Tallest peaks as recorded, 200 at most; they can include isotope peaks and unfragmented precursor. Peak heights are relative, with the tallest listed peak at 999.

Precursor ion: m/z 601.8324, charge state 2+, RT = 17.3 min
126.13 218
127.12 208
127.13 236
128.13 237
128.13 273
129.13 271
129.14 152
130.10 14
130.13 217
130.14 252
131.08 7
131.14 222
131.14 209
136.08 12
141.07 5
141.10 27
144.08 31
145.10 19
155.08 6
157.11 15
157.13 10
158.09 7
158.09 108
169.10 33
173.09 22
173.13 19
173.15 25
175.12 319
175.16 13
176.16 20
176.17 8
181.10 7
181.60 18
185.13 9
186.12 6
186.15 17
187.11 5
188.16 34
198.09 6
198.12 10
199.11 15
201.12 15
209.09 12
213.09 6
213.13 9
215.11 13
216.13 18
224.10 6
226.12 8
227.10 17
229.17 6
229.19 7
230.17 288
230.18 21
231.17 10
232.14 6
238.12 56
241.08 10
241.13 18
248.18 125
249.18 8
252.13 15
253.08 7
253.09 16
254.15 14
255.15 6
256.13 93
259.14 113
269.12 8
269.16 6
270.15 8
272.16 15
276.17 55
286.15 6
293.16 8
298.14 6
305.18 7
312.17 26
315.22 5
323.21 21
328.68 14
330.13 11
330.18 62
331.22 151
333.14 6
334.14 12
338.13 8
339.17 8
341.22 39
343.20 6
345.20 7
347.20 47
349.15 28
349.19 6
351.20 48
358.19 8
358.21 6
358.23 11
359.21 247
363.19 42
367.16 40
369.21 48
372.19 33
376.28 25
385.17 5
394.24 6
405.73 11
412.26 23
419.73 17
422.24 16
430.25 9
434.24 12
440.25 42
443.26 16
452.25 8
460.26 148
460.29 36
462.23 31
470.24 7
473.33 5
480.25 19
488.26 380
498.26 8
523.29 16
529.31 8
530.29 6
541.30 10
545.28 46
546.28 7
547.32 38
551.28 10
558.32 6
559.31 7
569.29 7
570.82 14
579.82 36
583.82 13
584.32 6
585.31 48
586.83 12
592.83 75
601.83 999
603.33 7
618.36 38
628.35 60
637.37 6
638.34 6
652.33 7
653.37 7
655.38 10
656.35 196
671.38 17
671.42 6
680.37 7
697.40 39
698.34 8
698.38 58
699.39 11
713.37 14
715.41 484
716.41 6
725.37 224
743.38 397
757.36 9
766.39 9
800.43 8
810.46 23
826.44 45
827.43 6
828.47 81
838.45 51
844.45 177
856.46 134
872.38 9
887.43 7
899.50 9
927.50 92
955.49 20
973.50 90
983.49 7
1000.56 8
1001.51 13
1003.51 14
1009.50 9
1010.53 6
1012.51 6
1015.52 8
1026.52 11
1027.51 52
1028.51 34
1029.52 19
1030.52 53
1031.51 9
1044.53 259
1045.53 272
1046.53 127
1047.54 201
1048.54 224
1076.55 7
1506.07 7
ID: [TMT6plex]-EEPASLATR
P(correct): 99%
Alternative assignments: none found
Modified residues: a TMT 6/10/11-plex tag on the N-terminus | Calculated monoisotopic mass: 1201.6506 Da | Error: -0.3 ppm | Explained intensity: 74% | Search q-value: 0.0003 | Protein's organism: Rattus norvegicus | Precursor neutral mass: 1201.650 Da
Fragment assignments: 175.12: y_1; 276.17: y_2; 347.20: y_3; 460.29: y_4; 547.32: y_5; 618.36: y_6; 715.41: y_7; 358.21: y_7++; 844.45: y_8; 359.21: b_1; 488.26: b_2; 585.31: b_3; 656.35: b_4; 743.38: b_5; 856.46: b_6; 927.50: b_7; 157.11: y_1-H2O; 158.09: y_1-NH3; 259.14: y_2-NH3; 330.18: y_3-NH3; 443.26: y_4-NH3; 529.31: y_5-H2O; 530.29: y_5-NH3; 697.40: y_7-H2O; 698.38: y_7-NH3; 826.44: y_8-H2O; 827.43: y_8-NH3; 470.24: b_2-H2O; 638.34: b_4-H2O; 725.37: b_5-H2O; 838.45: b_6-H2O; 331.22: a_1; 460.26: a_2; 628.35: a_4; 828.47: a_6; 899.50: a_7; 592.83: precursor-H2O++; 601.83: precursor++; 141.10: int. PA-CO; 145.10: int. AT-CO; 155.08: int. AT-H2O; 157.13: int. LA-CO; 169.10: int. PA; 173.09: int. AT; 173.13: int. SL-CO; 185.13: int. LA; 199.11: int. EP-CO; 201.12: int. SL; 209.09: int. EP-H2O; 227.10: int. EP; 238.12: int. PAS-H2O; 254.15: int. ASL-H2O; 256.13: int. PAS; 272.16: int. ASL; 298.14: int. EPA; 343.20: int. ASLA; 369.21: int. PASL; 385.17: int. EPAS; 440.25: int. PASLA; 541.30: int. PASLAT; 230.17: whole tag; 126.13: reporter; 127.12: reporter; 127.13: reporter; 128.13: reporter; 128.13: reporter; 129.13: reporter; 129.14: reporter; 130.13: reporter; 130.14: reporter; 131.14: reporter; 131.14: reporter; 231.17: whole tag 13C; 699.39: y_7-NH3 13C; 716.41: y_7 13C

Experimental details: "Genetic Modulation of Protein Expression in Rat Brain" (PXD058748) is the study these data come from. The sample material stems from Rattus norvegicus. The sample: material: whole brain. The peptides result from digestion with trypsin. Acquisition details: instrument Orbitrap Fusion, fragmentation HCD.